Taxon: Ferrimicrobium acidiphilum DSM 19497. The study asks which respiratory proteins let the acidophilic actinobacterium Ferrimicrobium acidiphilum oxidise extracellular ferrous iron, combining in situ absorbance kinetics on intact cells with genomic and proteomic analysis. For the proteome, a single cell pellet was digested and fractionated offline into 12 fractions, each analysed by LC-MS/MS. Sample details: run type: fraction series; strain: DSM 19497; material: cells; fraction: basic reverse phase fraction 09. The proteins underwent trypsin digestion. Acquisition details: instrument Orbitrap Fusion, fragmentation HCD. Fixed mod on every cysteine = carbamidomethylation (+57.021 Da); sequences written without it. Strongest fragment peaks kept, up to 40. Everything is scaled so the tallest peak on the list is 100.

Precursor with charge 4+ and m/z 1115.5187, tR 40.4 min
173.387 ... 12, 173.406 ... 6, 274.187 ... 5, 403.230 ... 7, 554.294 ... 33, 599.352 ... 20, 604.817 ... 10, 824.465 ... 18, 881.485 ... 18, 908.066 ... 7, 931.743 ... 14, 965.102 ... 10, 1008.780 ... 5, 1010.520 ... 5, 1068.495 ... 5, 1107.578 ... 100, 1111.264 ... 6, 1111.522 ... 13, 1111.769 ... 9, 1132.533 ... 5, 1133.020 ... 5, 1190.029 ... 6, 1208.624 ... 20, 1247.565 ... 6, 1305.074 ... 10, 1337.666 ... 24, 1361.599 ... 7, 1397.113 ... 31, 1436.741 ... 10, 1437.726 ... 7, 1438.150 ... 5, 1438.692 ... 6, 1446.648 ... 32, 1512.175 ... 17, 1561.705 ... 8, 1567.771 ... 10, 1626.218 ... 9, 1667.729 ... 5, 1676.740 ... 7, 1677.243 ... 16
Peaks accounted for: 274.19 (y2), 403.23 (y3), 599.35 (y5), 824.47 (y7), 881.49 (y8), 1010.52 (y9), 1107.58 (y10), 554.29 (y10++), 1208.62 (y11), 604.82 (y11++), 1337.67 (y12), 1436.74 (y13), 1567.77 (y14), 1068.50 (b18++), 1132.53 (b19++), 1190.03 (b20++), 1361.60 (b24++), 908.07 (b24+++), 1397.11 (b25++), 931.74 (b25+++), 1446.65 (b26++), 1512.18 (b27++), 1561.71 (b28++), 1626.22 (b29++), 1676.74 (b30++), 1438.15 (b26-NH3++), 1667.73 (b30-H2O++), 1111.26 (precursor-NH3++++), 1111.52 (precursor-NH3++++ 13C), 1111.77 (precursor-NH3++++ 13C2), 1677.24 (b30++ 13C)
Peptide call: VDVGW[+31.9898]SEAPEAHHWELFLQDNDGGAVMVETPEGPQPVEVR
Match confidence: very low
Other possibilities: VDVGWSEAPEAHHW[+31.9898]ELFLQDNDGGAVMVETPEGPQPVEVR (very low)
The fragments leave the site open.